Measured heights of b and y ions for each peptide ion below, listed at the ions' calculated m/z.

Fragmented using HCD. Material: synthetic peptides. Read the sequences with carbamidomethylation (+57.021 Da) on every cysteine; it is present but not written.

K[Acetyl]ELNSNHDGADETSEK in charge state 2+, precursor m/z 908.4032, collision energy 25
276.1554 (20%) = y2+
300.1554 (40%) = b2+
363.1874 (21%) = y3+
464.2351 (41%) = y4+
527.2824 (16%) = b4+
593.2777 (51%) = y5+
702.2871 (12%) = y13++
758.8292 (100%) = y14++
823.3505 (18%) = y15++
835.3505 (14%) = b15++
836.3632 (63%) = y8+
865.4163 (28%) = b7+
951.3901 (51%) = y9+
980.4432 (47%) = b8+
1088.4491 (43%) = y10+
1202.4919 (32%) = y11+
1223.5287 (45%) = b11+
1289.5240 (20%) = y12+
1352.5713 (18%) = b12+
1453.6190 (12%) = b13+
1516.6510 (16%) = y14+

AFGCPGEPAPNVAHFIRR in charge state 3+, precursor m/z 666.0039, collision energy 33
175.1190 (17%) = y1+
219.1128 (27%) = b2+
276.1343 (11%) = b3+
436.1649 (3%) = b4+
555.3199 (11%) = y9++
590.8385 (3%) = y10++
639.3649 (64%) = y11++
703.8862 (5%) = y12++
728.4315 (1%) = y5+
732.3969 (14%) = y13++
780.9233 (100%) = y14++
799.4686 (2%) = y6+
860.9387 (2%) = y15++
889.4494 (17%) = y16++
1109.6327 (2%) = y9+
1277.7225 (2%) = y11+

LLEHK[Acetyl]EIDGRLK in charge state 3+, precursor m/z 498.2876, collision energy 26
147.1128 (3%) = y1+
227.1754 (16%) = b2+
237.1634 (11%) = y4++
294.6768 (3%) = y5++
351.2189 (6%) = y6++
396.7162 (10%) = b6++
453.2582 (3%) = b7++
473.3195 (14%) = y4+
493.2769 (1%) = b4+
500.7929 (6%) = y8++
510.7717 (4%) = b8++
569.3224 (26%) = y9++
588.3464 (31%) = y5+
617.3329 (2%) = b10++
633.8437 (100%) = y10++
663.3824 (2%) = b5+
673.8750 (2%) = b11++
690.3857 (75%) = y11++
701.4304 (7%) = y6+
792.4250 (21%) = b6+
830.4730 (6%) = y7+
905.5091 (1%) = b7+
1000.5786 (5%) = y8+
1020.5360 (3%) = b8+

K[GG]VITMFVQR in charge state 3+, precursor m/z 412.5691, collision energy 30
175.1190 (35%) = y1+
201.6266 (5%) = y3++
275.1608 (6%) = y4++
303.1775 (46%) = y2+
342.2136 (18%) = b2+
402.2459 (88%) = y3+
455.2976 (21%) = b3+
549.3143 (100%) = y4+
556.3453 (22%) = b4+
680.3549 (38%) = y5+
687.3858 (27%) = b5+
781.4025 (40%) = y6+
834.4542 (4%) = b6+

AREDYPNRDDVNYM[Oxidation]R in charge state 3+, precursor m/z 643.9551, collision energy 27
175.1190 (13%) = y1+
228.1455 (3%) = b2+
472.2150 (90%) = b4+
501.7412 (10%) = b8++
559.2547 (21%) = b9++
599.2606 (8%) = y4+
616.7682 (64%) = b10++
635.2784 (13%) = b5+
648.2935 (8%) = y10++
666.3024 (5%) = b11++
698.3290 (44%) = y5+
723.3239 (10%) = b12++
729.8251 (100%) = y11++
787.3386 (5%) = y12++
804.8555 (8%) = b13++
813.3560 (5%) = y6+
846.3741 (8%) = b7+
851.8599 (10%) = y13++
878.3732 (8%) = b14++

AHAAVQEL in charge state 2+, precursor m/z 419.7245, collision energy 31
132.1019 (60%) = y1+
209.1033 (55%) = b2+
261.1445 (2%) = y2+
280.1404 (65%) = b3+
351.1775 (100%) = b4+
389.2031 (2%) = y3+
450.2459 (90%) = b5+
578.3045 (30%) = b6+
707.3471 (12%) = b7+

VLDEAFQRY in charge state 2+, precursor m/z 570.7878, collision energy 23
182.0812 (9%) = y1+
213.1598 (44%) = b2+
328.1867 (11%) = b3+
338.1823 (7%) = y2+
457.2293 (6%) = b4+
464.7116 (3%) = y7++
466.2408 (9%) = y3+
480.2509 (11%) = b8++
521.2536 (6%) = y8++
528.2664 (7%) = b5+
613.3093 (23%) = y4+
675.3348 (3%) = b6+
684.3464 (20%) = y5+
803.3934 (2%) = b7+
813.3890 (18%) = y6+
928.4159 (100%) = y7+
959.4945 (4%) = b8+
1041.5000 (11%) = y8+

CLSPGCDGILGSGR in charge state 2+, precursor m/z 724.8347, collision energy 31
175.1190 (4%) = y1+
232.1404 (2%) = y2+
274.1220 (36%) = b2+
319.1725 (1%) = y3+
361.1540 (47%) = b3+
376.1939 (17%) = y4+
489.2780 (16%) = y5+
496.2349 (1%) = y10++
544.7613 (41%) = y11++
588.2773 (18%) = y12++
602.3621 (2%) = y6+
659.3835 (22%) = y7+
774.4105 (9%) = y8+
934.4411 (8%) = y9+
991.4626 (19%) = y10+
1088.5153 (100%) = y11+
1175.5474 (48%) = y12+

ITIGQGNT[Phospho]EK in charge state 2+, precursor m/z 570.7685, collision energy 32
147.1128 (7%) = y1+
215.1390 (52%) = b2+
276.1554 (5%) = y2+
378.6498 (3%) = y6++
385.2445 (1%) = b4+
463.7026 (7%) = y8++
514.2264 (1%) = y9++
628.2338 (25%) = y5+
813.3138 (100%) = y7+
926.3979 (47%) = y8+
1027.4456 (21%) = y9+

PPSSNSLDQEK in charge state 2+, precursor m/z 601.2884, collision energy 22
147.1128 (16%) = y1+
195.1128 (2%) = b2+
276.1554 (6%) = y2+
282.1448 (2%) = b3+
369.1768 (3%) = b4+
404.2140 (31%) = y3+
519.2409 (7%) = y4+
552.7620 (100%) = y10++
683.3359 (6%) = b7+
719.3570 (5%) = y6+
798.3629 (46%) = b8+
920.4319 (2%) = y8+
926.4214 (7%) = b9+
1007.4640 (11%) = y9+
1055.4640 (23%) = b10+
1104.5167 (21%) = y10+

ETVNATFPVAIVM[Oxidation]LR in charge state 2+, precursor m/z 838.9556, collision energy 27
175.1190 (2%) = y1+
231.0975 (4%) = b2+
288.2030 (1%) = y2+
330.1660 (2%) = b3+
435.2384 (4%) = y3+
444.2089 (4%) = b4+
457.7782 (4%) = y8++
515.2460 (11%) = b5+
531.3124 (3%) = y9++
534.3068 (9%) = y4+
616.2937 (5%) = b6+
647.3909 (6%) = y5+
718.4280 (8%) = y6+
763.3621 (4%) = b7+
817.4964 (3%) = y7+
914.5492 (100%) = y8+
1061.6176 (31%) = y9+
1162.6653 (27%) = y10+
1233.7024 (8%) = y11+
1347.7454 (8%) = y12+

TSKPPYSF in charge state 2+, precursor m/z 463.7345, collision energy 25
166.0863 (99%) = y1+
189.0870 (37%) = b2+
253.1183 (100%) = y2+
256.1474 (3%) = b5++
317.1819 (6%) = b3+
337.6790 (3%) = b6++
381.1951 (11%) = b7++
413.2107 (2%) = y7++
414.2347 (4%) = b4+
416.1816 (2%) = y3+
511.2875 (5%) = b5+
513.2344 (5%) = y4+
610.2871 (81%) = y5+
674.3508 (49%) = b6+
738.3821 (79%) = y6+
761.3828 (44%) = b7+
825.4141 (52%) = y7+

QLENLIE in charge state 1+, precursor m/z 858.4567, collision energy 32
242.1499 (100%) = b2+
261.1445 (26%) = y2+
371.1925 (71%) = b3+
485.2354 (76%) = b4+
598.3195 (87%) = b5+
711.4036 (11%) = b6+